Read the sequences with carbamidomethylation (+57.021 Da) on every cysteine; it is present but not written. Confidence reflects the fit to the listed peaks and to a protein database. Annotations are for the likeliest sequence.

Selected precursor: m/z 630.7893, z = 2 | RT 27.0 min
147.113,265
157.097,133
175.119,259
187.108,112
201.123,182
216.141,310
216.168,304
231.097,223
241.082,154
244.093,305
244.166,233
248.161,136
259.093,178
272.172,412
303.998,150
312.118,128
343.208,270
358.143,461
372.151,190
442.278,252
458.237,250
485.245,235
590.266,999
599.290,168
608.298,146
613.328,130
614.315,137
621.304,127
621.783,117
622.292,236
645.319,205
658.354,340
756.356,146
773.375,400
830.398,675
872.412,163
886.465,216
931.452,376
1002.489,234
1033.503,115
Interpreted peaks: 175.119 (y1), 272.172 (y2), 442.278 (y4), 658.354 (y6), 773.375 (y7), 830.398 (y8), 931.452 (y9), 1002.489 (y10), 259.093 (b2), 756.356 (y7-NH3), 241.082 (b2-H2O), 312.118 (b3-H2O), 231.097 (a2), 621.783 (precursor-H2O++)
Sequence: EEATGDSEGLPR
Confidence: 99%
Runners-up: n/a
Formula: C50H81N15O23
Calculated mass: 1259.5630 Da
Share of listed intensity explained: 39%
Backbone bonds with an ion: 8 of 11
Residues the ladder does not order: S7-E8, G9-L10

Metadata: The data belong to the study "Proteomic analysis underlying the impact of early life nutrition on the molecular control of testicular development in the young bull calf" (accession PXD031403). The sample was obtained from Bos taurus. The sample: material: testes parenchyma. enzyme=trypsin. Fragment spectra were generated by HCD and measured on Q Exactive.